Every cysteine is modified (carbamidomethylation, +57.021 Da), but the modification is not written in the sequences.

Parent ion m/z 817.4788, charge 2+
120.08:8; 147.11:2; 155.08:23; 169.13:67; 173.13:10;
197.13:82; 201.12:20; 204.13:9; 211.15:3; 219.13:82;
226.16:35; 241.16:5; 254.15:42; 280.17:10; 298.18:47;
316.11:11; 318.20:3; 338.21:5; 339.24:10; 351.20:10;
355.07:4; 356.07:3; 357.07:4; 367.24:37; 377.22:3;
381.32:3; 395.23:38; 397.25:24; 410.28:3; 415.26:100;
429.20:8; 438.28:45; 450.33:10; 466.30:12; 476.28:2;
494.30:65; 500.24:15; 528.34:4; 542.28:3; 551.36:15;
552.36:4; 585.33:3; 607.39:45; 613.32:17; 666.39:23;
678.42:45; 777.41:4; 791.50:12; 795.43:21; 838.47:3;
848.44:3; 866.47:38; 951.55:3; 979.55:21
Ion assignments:
| m/z | ion |
|---|---|
| 219.13 | y2 +TV |
| 318.20 | y3 +V |
| 415.26 | y4 +P |
| 528.34 | y5 +I |
| 241.16 | b2 +[+27.9949]-VL |
| 338.21 | b3 +P |
| 395.23 | b4 +G |
| 494.30 | b5 +V |
| 607.39 | b6 +I |
| 678.42 | b7 +A |
| 791.50 | b8 +L |
| 201.12 | y2-H2O |
| 397.25 | y4-H2O |
| 377.22 | b4-H2O |
| 476.28 | b5-H2O |
| 367.24 | a4 |
| 466.30 | a5 |
| 155.08 | internal-PG |
| 169.13 | internal-PV-CO |
| 197.13 | internal-PV |
| 211.15 | internal-LP |
| 254.15 | internal-PGV |
| 280.17 | internal-PVT-H2O |
| 298.18 | internal-PVT |
| 316.11 | internal-DEA |
| 429.20 | internal-ALDE |
| 438.28 | internal-PGVIA |
Candidate peptides:
#1 [+27.9949]-VLPGVIALDEAIPVTV (confidence 90%)
Monoisotopic mass: 1632.9338 Da; Precursor error: +5.6 ppm; Matched intensity: 75%; Backbone bonds with an ion: 11 of 15; Protein: Phosphoglycerate kinase 1, chloroplastic (PGK1, Q9LD57); Protein positions: 466-481; Order not shown by the fragments: V1-L2, D9-A11, T15-V16

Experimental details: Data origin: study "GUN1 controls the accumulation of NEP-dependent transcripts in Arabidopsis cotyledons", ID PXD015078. Species of origin: Arabidopsis thaliana. Soluble protein extracts from 6-day-old seedlings grown on plates with or without the plastid translation inhibitor lincomycin were analysed by DDA proteomics to find chloroplast transit peptide fragments. Wild type and gun1 mutants were compared; the runs here are wild type (Col-0) only. Recorded for this sample: strain: Col-0; genotype: wild type; material: seedlings (cotyledons); treatment: lincomycin; time: 6 days after sowing; extract: soluble protein fraction. The peptides result from digestion with trypsin. Data were collected on Q Exactive.